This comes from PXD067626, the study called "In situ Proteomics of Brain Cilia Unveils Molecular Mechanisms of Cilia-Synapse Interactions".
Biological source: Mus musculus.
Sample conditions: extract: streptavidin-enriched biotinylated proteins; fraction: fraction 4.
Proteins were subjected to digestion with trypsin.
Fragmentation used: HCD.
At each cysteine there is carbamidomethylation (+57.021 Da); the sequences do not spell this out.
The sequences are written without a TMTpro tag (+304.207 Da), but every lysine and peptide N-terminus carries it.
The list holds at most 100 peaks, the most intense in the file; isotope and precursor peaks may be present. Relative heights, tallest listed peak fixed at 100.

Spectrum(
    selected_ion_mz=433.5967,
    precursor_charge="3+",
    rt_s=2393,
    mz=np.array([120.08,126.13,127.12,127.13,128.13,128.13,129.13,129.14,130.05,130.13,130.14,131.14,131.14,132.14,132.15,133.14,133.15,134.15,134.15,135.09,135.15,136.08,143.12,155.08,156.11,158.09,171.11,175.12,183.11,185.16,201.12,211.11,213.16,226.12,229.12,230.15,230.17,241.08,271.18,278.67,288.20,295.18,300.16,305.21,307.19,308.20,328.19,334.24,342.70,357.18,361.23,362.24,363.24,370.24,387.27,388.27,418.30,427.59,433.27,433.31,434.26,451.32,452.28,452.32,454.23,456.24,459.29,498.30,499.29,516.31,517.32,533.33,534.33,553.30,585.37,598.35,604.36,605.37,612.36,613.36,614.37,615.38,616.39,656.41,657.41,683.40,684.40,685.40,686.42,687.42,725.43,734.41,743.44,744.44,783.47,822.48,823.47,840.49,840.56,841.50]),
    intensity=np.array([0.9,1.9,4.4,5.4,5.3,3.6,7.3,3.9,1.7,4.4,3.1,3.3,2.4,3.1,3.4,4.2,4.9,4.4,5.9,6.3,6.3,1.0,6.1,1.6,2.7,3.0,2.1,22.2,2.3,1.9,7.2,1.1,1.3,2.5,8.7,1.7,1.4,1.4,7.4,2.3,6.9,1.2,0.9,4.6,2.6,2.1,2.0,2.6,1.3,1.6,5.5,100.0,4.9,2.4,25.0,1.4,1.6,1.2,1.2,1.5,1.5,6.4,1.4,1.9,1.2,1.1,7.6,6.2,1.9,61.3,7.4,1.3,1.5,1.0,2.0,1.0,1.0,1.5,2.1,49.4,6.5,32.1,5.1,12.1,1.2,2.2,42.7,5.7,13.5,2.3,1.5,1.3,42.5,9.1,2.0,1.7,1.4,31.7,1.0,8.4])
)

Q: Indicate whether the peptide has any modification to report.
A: The answer is no.

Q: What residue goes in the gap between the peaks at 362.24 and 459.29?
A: The step is 97.05; proline (P) has residue mass 97.05 and matches it.

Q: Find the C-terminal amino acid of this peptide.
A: It is arginine (R).

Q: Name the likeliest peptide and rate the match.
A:
#1 GPPGAVEVIR	99%

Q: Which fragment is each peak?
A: 175.12 y1, 288.20 y2, 387.27 y3, 516.31 y4, 615.38 y5, 308.20 y5++, 686.42 y6, 743.44 y7, 840.49 y8, 362.24 b1, 459.29 b2, 613.36 b4, 684.40 b5, 783.47 b6, 158.09 y1-NH3, 271.18 y2-NH3, 370.24 y3-NH3, 498.30 y4-H2O, 499.29 y4-NH3, 598.35 y5-NH3, 725.43 y7-H2O, 822.48 y8-H2O, 823.47 y8-NH3, 334.24 a1, 585.37 a4, 656.41 a5, 427.59 prec-H2O+++, 143.12 internal-AV-CO, 155.08 internal-PG, 171.11 internal-AV, 185.16 internal-VI-CO, 201.12 internal-VE-CO, 211.11 internal-VE-H2O, 213.16 internal-VI, 226.12 internal-PGA, 229.12 internal-VE, 300.16 internal-AVE, 328.19 internal-VEV, 357.18 internal-GAVE, 454.23 internal-PGAVE, 553.30 internal-PGAVEV, 305.21 whole tag, 126.13 reporter, 127.12 reporter, 127.13 reporter, 128.13 reporter, 128.13 reporter, 129.13 reporter, 129.14 reporter, 130.13 reporter, 130.14 reporter, 131.14 reporter, 131.14 reporter, 132.14 reporter, 132.15 reporter, 133.14 reporter, 133.15 reporter, 134.15 reporter, 134.15 reporter, 135.15 reporter, 363.24 b1 isotope, 388.27 y3 isotope, 517.32 y4 isotope, 614.37 b4 isotope, 616.39 y5 isotope, 657.41 a5 isotope, 685.40 b5 isotope, 687.42 y6 isotope, 744.44 y7 isotope, 841.50 y8 isotope